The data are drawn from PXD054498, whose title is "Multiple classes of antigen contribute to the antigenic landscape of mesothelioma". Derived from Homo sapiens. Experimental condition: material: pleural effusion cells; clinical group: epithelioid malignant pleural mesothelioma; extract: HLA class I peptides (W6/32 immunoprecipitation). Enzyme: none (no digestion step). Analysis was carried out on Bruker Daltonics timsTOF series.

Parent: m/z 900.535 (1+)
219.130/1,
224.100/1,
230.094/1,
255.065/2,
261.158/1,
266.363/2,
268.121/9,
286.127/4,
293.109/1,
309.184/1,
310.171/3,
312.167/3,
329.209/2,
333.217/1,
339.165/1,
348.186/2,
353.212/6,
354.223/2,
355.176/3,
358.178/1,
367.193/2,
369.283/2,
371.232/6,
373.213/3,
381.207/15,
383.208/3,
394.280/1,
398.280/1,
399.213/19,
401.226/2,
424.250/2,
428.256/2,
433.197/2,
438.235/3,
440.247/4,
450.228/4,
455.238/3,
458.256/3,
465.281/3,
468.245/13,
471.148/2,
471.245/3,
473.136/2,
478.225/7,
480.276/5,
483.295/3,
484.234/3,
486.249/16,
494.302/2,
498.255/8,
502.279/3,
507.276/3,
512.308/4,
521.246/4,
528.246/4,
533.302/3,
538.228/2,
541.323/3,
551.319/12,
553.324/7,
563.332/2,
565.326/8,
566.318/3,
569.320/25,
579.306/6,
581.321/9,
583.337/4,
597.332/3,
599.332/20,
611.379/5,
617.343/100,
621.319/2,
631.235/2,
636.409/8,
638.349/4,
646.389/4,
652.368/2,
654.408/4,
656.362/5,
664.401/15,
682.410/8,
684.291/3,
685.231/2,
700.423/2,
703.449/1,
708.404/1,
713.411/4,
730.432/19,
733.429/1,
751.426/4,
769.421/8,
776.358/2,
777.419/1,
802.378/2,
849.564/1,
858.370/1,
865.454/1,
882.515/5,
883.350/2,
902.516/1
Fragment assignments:
| m/z | ion |
|---|---|
| 617.343 | y6+ |
| 730.432 | y7+ +L |
| 399.213 | b4+ |
| 512.308 | b5+ +L |
| 569.320 | b6+ +G |
| 656.362 | b7+ +S |
| 769.421 | b8+ +L |
| 371.232 | y4-H2O+ |
| 599.332 | y6-H2O+ |
| 381.207 | b4-H2O+ |
| 494.302 | b5-H2O+ |
| 551.319 | b6-H2O+ |
| 638.349 | b7-H2O+ |
| 751.426 | b8-H2O+ |
| 541.323 | a6+ |
| 882.515 | p-H2O+ |
Proposed sequence: AVLDLGSLL (0.65) or GIDLLSGII (0.35)